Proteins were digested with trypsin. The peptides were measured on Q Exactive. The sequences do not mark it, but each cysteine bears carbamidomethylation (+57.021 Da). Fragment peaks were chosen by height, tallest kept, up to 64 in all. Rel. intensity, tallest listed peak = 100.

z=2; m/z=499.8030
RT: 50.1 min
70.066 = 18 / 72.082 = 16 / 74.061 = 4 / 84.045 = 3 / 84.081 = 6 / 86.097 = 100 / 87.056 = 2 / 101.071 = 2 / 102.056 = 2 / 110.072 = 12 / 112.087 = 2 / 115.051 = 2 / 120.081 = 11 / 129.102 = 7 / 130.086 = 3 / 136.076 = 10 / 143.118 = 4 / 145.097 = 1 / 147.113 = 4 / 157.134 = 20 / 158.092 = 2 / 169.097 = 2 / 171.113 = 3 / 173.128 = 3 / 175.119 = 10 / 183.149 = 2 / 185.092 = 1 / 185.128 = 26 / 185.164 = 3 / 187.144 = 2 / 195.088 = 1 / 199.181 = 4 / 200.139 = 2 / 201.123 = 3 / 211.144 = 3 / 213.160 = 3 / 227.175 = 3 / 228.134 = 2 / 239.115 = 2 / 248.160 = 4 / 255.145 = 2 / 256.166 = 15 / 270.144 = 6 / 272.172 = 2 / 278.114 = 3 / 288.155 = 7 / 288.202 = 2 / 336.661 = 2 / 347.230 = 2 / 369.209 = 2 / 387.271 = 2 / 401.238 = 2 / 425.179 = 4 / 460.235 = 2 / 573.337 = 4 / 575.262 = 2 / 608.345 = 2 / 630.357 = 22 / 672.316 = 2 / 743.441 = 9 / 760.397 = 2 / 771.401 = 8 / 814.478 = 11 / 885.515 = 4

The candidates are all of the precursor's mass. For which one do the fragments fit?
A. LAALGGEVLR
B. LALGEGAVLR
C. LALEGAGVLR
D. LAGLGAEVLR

It is A, LAALGGEVLR. Per candidate, the matched b and y ions number 10 for A, 6 for B, 6 for C and 6 for D.

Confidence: firm
Marked peaks: 72.082 Imm-V, 84.045 Imm-E-H2O, 86.097 Imm-L/I, 87.056 internal GG-CO, 102.056 Imm-E, 112.087 Imm-R-NH3, 115.051 internal GG, 143.118 internal LG-CO, 157.134 a2, 158.092 y1-NH3, 171.113 internal LG, 175.119 y1, 185.128 b2, 185.164 internal VL-CO, 213.160 internal VL, 228.134 internal LGG, 256.166 b3, 288.202 y2, 387.271 y3, 573.337 y5, 630.357 y6, 743.441 y7, 814.478 y8, 885.515 y9